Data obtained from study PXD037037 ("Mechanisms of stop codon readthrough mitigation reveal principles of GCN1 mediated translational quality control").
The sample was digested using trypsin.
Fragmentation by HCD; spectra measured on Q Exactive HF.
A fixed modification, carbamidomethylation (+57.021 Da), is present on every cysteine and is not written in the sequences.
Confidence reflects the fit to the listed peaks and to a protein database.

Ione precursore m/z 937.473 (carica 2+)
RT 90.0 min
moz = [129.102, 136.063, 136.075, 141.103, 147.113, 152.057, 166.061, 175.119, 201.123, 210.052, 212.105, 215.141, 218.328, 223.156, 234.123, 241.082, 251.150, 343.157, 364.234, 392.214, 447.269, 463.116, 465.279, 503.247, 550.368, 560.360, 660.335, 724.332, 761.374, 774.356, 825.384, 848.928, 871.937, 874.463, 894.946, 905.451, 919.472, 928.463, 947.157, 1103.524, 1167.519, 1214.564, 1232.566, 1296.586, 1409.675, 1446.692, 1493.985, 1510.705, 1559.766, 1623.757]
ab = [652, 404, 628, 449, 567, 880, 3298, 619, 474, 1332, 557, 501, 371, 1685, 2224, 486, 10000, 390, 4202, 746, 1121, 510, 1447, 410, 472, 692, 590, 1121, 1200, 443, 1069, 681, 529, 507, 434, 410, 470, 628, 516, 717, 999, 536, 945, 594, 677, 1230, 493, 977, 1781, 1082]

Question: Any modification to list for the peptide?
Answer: Yep: oxidation on M12.

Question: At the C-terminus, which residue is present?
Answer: Lysine (K)

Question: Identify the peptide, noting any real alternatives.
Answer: IHLTLENDITGM[Oxidation]QGTSK
Certainty: very strong
Runners-up: -

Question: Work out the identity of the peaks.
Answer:
147.113 y1
392.214 y4
724.332 y7
825.384 y8
1167.519 y11
1296.586 y12
1409.675 y13
1510.705 y14
251.150 b2
364.234 b3
465.279 b4
129.102 y1-18
503.247 y5-17
660.335 y7-64
874.463 y9-64
871.937 y16-18^2
447.269 b4-18
560.360 b5-18
761.374 b14-18^2
1623.757 b15-17
223.156 a2
928.463 precursor-18^2
215.141 internal LT

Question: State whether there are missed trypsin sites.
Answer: It has none.

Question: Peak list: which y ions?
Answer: y1, y4, y7, y8, y11, y12, y13 and y14.

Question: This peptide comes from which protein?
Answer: V-type proton ATPase subunit S1 (vha-19, Q9TYW1, Caenorhabditis elegans), residues 259 to 275.